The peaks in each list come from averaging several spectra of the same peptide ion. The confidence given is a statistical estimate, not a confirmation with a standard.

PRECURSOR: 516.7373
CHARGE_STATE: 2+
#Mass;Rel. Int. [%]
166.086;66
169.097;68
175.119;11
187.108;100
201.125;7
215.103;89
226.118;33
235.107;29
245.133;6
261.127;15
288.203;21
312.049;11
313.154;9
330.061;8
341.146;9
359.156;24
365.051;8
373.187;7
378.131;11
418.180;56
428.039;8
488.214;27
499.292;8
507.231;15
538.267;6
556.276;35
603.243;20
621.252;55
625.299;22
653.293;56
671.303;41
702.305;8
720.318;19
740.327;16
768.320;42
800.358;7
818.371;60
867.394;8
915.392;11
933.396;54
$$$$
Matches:
* VDFDKDFF | confident
Modifications: none | Calculated mass: 1031.4600 Da | Share of listed intensity explained: 55% | Source protein: Asparagine--tRNA ligase (asnS, P0A8M0) | Taxon: Escherichia coli
Assignments: 166.086 y(1) | 187.108 a(2) | 215.103 b(2) | 313.154 y(2) | 359.156 DKD internal | 378.131 DFD internal | 538.267 y(4)-18 | 556.276 y(4) | 653.293 y(5)-18 | 671.303 y(5) | 702.305 b(6)-18 | 720.318 b(6) | 800.358 y(6)-18 | 818.371 y(6) | 867.394 b(7) | 915.392 y(7)-18 | 933.396 y(7)

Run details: The sample derives from Escherichia coli. Fragment ions were generated by HCD.